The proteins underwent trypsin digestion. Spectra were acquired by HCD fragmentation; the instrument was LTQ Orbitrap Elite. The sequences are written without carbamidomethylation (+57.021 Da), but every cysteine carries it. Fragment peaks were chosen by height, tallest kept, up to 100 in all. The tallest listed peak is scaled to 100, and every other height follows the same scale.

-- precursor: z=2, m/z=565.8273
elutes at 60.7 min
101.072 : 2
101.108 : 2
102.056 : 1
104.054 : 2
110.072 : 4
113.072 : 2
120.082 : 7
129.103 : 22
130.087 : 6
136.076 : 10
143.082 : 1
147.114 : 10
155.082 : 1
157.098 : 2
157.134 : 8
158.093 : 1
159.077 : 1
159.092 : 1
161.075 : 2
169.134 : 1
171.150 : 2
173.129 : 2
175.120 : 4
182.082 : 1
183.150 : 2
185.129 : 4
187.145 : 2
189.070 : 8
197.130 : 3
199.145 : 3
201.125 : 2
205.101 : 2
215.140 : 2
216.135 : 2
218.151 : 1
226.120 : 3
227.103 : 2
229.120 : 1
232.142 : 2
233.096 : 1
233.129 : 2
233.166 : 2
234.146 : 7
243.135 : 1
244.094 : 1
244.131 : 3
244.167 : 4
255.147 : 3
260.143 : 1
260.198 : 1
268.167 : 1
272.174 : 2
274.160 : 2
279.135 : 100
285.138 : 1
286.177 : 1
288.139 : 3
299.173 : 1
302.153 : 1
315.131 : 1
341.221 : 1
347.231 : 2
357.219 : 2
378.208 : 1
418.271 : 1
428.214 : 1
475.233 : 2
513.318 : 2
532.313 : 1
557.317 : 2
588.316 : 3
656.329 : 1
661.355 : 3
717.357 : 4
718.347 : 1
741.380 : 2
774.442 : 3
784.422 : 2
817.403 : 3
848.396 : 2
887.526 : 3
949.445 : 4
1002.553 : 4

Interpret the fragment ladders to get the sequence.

Precursor at m/z 565.8273 and 2+, hence neutral mass 1129.640 Da.

y series (read from the C-terminus; start 19.018, water plus a proton):
y1 147.114: +128.096 = K
y2 234.146: +87.032 = S
y3 347.231: +113.085 = L/I
y4 418.271: +71.040 = A
y5 532.313: +114.042 = N
y6 661.355: +129.042 = E
y7 774.442: +113.087 = L/I
y8 887.526: +113.084 = L/I
y9 1002.553: +115.027 = D
Mass difference, last y ion to MH+: 128.09 = K

b fragments, read from the N-terminus, starting with one proton (1.007):
b2 244.131: +243.124 = a gap consistent with D + K, or R + S
b3 357.219: +113.088 = L/I
b? 784.422: +427.203 = a gap that this step does not resolve
Last b ion to whole peptide (MH+, less water): 328.21 = a gap that this step does not resolve

The match is the peptide KDLLENALSK. Its calculated mass is 1129.634 Da. Note that the steps do not separate L from I.

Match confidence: 0.99
Peak annotations:
147.114  y_1
234.146  y_2
347.231  y_3
418.271  y_4
532.313  y_5
661.355  y_6
774.442  y_7
887.526  y_8
1002.553  y_9
244.131  b_2
357.219  b_3
784.422  b_7
129.103  y_1-H2O
130.087  y_1-NH3
226.120  b_2-H2O
227.103  b_2-NH3
101.108  a_1
216.135  a_2
557.317  parent-NH3^2
102.056  immonium E